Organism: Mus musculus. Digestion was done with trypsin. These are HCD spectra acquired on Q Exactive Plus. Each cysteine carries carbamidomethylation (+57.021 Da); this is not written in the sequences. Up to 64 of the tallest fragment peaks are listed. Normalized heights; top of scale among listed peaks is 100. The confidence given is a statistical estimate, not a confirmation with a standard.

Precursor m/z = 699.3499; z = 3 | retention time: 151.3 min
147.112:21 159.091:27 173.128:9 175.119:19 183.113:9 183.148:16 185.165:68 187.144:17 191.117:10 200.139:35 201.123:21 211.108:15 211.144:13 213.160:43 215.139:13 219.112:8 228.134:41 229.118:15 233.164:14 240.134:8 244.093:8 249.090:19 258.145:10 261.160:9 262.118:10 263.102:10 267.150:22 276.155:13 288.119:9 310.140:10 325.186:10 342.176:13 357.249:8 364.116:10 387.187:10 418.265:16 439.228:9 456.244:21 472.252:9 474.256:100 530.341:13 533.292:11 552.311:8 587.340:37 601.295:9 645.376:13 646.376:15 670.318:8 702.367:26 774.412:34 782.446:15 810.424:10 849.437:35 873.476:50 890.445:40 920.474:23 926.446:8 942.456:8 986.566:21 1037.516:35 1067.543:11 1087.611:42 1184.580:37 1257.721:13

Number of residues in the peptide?
Residue count: 18.

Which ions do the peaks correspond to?
147.112 [y1], 200.139 [a2], 211.108 [b2-NH3], 228.134 [b2], 229.118 [y4-NH3(2+)], 258.145 [y2-H2O], 276.155 [y2], 325.186 [internal-LNP], 342.176 [b3], 439.228 [b4], 456.244 [y4-H2O], 472.252 [internal-NPIF], 474.256 [y4], 552.311 [b5], 587.340 [y5], 601.295 [internal-PIFNE], 702.367 [y6], 849.437 [y7], 920.474 [y8], 926.446 [y16-NH3(2+)], 1067.543 [y9]

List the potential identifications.
NLNPIFNESFAFDIPTEK
Probability: 0.99

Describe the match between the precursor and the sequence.
Computed m/z 699.3494, giving +0.8 ppm error.

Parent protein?
Synaptotagmin-7 (Syt7, Q9R0N7), residues 328 to 345.

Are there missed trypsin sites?
No.